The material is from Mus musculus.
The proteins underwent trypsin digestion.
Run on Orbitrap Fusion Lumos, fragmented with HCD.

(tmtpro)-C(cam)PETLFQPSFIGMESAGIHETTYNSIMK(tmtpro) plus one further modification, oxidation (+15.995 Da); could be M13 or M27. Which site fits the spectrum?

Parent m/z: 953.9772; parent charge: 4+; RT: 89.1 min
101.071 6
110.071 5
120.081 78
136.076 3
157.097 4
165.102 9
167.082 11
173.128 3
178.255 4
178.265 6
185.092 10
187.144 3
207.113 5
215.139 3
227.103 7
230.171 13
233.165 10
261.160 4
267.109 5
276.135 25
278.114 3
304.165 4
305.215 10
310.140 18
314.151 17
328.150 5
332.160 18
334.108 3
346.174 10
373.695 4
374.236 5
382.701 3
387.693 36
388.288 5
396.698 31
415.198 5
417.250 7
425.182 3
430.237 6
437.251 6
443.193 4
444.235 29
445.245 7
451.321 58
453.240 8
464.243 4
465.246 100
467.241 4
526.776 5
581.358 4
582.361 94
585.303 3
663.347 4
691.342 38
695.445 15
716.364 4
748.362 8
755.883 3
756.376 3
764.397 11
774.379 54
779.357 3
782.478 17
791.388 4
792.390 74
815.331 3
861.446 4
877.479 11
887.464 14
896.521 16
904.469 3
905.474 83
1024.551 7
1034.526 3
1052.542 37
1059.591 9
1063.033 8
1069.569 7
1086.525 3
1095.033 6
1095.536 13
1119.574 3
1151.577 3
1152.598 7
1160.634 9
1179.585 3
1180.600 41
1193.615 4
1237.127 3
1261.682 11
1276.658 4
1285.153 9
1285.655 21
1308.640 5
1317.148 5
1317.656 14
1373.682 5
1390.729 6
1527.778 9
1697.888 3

M13 is the site: (tmtpro)-C(cam)PETLFQPSFIGM(ox)ESAGIHETTYNSIMK(tmtpro). Looking at y2 at 582.361, y4 at 782.478 and y5 at 896.521, the match is with M13, not with M27.

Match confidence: secure, 99%
Assigned peaks: imm(Q) 101.071; imm(H) 110.071; imm(F) 120.081; imm(Y) 136.076; PS-CO internal 157.097; PS-H2O internal 167.082; PS internal 185.092; TL-CO internal 187.144; TL internal 215.139; PE internal 227.103; LF-CO internal 233.165; LF internal 261.160; HE internal 267.109; FQ internal 276.135; YN internal 278.114; whole tag 305.215; PET-H2O internal 310.140; PSF-H2O internal 314.151; PET internal 328.150; PSF internal 332.160; GM(ox)E internal 334.108; a1 437.251; PSFI internal 445.245; y1 451.321; b1 465.246; y2 582.361; a3 663.347; b3 691.342; y3 695.445; PETLFQ internal 716.364; y10-NH3++ 755.883; y10++ 764.397; b4-H2O 774.379; y4 782.478; b4 792.390; a5 877.479; b5-H2O 887.464; y5 896.521; b5 905.474; a6 1024.551; b6-H2O 1034.526; b6 1052.542; y6 1059.591; y17-CH4SO++ 1063.033; y17-NH3++ 1086.525; y17++ 1095.033; y17++ 13C 1095.536; y18-CH4SO++ 1119.574; y18++ 1151.577; y7 1160.634; b7 1180.600; y8 1261.682; y21-CH4SO++ 1285.153; y21-CH4SO++ 13C 1285.655; y21-NH3++ 1308.640; y21++ 1317.148; y21++ 13C 1317.656; y9 1390.729; y10 1527.778; y12 1697.888